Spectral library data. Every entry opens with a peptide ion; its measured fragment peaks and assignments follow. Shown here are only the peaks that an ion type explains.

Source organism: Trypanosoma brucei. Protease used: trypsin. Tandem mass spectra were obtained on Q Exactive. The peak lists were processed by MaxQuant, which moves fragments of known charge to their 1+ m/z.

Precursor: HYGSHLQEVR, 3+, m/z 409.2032
> 101.072(10) (immonium Q)
> 102.056(20) (immonium E)
> 110.072(100) (immonium H)
> 112.087(5) (immonium R-NH3)
> 136.076(30) (immonium Y)
> 158.092(7) (y1-NH3)
> 175.119(32) (y1)
> 273.136(6) (a2)
> 274.188(14) (y2)
> 403.230(10) (y3)
> 514.264(11) (y4-NH3)
> 531.291(25) (y4)
> 554.249(27) (a5)
> 582.241(17) (b5)
> 626.363(43) (y5-H2O)
> 644.373(17) (y5)
> 781.426(6) (y6)
> 1088.548(9) (y9)
> 1225.608(21) (prec)
Estimated confidence: high

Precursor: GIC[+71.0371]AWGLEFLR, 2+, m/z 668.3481
> 102.056(8) (immonium E)
> 120.081(31) (immonium F)
> 143.118(40) (a2)
> 158.093(3) (y1-NH3)
> 159.092(12) (immonium W)
> 171.113(16) (b2)
> 175.119(37) (y1)
> 215.140(5) (int. LE-CO)
> 218.096(16) (int. C[+71.0371]A-CO)
> 243.134(6) (int. LE)
> 246.091(15) (int. C[+71.0371]A)
> 261.161(8) (int. FL)
> 271.174(5) (y2-NH3)
> 288.204(4) (y2)
> 345.161(12) (b3)
> 432.169(5) (int. C[+71.0371]AW)
> 435.274(11) (y3)
> 564.317(10) (y4)
> 677.394(6) (y5)
> 734.422(85) (y6)
> 903.473(6) (y7-NH3)
> 920.501(100) (y7)
> 991.538(68) (y8)
> 1165.586(27) (y9)
Estimated confidence: high